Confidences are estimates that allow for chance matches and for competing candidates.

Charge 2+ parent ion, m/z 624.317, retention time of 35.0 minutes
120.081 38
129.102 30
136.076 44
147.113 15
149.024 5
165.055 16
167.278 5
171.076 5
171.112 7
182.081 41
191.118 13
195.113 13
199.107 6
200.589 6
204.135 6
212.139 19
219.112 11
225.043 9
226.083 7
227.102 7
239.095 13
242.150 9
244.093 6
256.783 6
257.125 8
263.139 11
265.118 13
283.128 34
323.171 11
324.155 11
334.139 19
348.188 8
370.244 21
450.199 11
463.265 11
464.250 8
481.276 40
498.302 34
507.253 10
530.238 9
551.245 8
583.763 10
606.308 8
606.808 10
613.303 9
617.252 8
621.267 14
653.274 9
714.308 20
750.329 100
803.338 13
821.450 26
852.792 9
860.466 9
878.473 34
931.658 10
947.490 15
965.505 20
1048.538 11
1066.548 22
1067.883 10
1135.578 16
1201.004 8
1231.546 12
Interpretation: KLQQPPEGSTY
Posterior probability: 99%
Also possible: none found
Modified residues: none; Intensity explained: 53%; Bonds covered: 7 of 10; Source protein: E2 ubiquitin-conjugating protein (MMS2, A0A1D8PFF9); Residues: 127-137; Taxon: Candida albicans
Matched peaks: {"imm Y": 136.08, "y1": 182.08, "internal PP": 195.11, "internal PE-CO": 199.11, "internal PE": 227.10, "internal LQ": 242.15, "internal QQ": 257.13, "y2-H2O": 265.12, "y2": 283.13, "internal QPP": 323.17, "internal PPE": 324.16, "b3": 370.24, "b4-NH3": 481.28, "b4": 498.30, "y6": 653.27, "y7": 750.33, "b7": 821.45, "b8-H2O": 860.47, "b8": 878.47, "b9-H2O": 947.49, "b9": 965.51, "b10-H2O": 1048.54, "b10": 1066.55}

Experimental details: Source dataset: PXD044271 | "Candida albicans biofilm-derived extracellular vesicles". Sample from Candida albicans. Sample details: strain: SC5314; material: biofilm-derived extracellular vesicles; medium: RPMI 1640 with HEPES; time: 48 h biofilm growth. Digestion protease: trypsin. The mass spectrometer was Q Exactive HF.